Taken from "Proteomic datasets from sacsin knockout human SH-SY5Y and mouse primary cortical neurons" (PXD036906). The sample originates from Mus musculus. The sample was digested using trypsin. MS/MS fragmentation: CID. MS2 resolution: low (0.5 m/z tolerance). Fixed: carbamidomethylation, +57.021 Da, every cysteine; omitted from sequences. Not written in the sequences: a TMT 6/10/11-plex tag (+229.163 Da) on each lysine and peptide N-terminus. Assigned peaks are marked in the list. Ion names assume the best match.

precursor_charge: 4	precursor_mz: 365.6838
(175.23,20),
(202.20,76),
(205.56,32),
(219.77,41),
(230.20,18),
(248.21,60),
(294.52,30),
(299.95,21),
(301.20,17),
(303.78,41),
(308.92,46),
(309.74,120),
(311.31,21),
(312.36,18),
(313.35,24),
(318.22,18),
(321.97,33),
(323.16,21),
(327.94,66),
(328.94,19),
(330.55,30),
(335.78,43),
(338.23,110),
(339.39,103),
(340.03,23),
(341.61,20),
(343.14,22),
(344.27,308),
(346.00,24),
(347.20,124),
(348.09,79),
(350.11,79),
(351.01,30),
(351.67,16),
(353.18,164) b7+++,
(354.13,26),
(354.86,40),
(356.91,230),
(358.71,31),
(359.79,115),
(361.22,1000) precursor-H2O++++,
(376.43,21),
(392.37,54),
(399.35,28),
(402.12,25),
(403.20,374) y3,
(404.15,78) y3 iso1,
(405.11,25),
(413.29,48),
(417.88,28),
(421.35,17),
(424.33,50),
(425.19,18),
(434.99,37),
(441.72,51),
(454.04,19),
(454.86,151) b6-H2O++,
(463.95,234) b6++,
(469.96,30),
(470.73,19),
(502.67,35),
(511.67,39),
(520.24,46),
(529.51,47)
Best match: AHYSHTMPMR, 90%
Precursor mass error: -0.2 ppm
Matched intensity: 41%
Cleavages seen: 2 of 9
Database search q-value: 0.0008
Source protein: Neuron navigator 1 (Nav1, Q8CH77)
Protein positions: 355-364
Organism: Mus musculus
Neutral mass: 1458.706 Da
Stretches of unproven order: A1-T6, P8-R10